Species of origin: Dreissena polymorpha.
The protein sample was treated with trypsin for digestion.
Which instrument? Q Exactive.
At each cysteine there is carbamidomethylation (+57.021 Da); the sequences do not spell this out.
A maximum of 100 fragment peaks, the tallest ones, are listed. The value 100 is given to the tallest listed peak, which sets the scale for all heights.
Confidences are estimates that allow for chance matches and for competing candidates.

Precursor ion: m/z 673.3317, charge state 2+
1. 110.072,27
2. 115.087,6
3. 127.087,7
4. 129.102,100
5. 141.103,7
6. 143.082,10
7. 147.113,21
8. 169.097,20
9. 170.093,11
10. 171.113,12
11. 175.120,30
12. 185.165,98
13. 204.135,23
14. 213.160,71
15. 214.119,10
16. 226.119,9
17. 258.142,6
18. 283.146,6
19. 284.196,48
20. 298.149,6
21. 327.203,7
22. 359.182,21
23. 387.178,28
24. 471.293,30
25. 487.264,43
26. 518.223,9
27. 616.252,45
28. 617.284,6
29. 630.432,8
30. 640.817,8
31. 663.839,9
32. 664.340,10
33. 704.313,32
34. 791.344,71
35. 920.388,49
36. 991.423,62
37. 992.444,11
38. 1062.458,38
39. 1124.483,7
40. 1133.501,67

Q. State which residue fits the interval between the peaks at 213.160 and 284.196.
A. A gap of 71.036 fits alanine (A), residue mass 71.037.

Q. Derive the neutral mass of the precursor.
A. Multiplying (m/z − 1.00728) by 2 gives a neutral mass of 1344.649 Da.

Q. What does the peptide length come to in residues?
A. Residues: 13.

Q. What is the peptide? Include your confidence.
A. LVAAAESGCPSQR, confident, 99%

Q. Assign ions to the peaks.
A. {"a2": 185.165, "y7": 791.344, "b2": 213.160, "y11": 1133.501, "y9": 991.423, "y8": 920.388, "b3": 284.196, "y4": 487.264, "y10": 1062.458, "y6": 704.313, "y1": 175.120, "VA internal": 171.113, "AAA internal": 214.119, "AA internal": 143.082, "AA-CO internal": 115.087}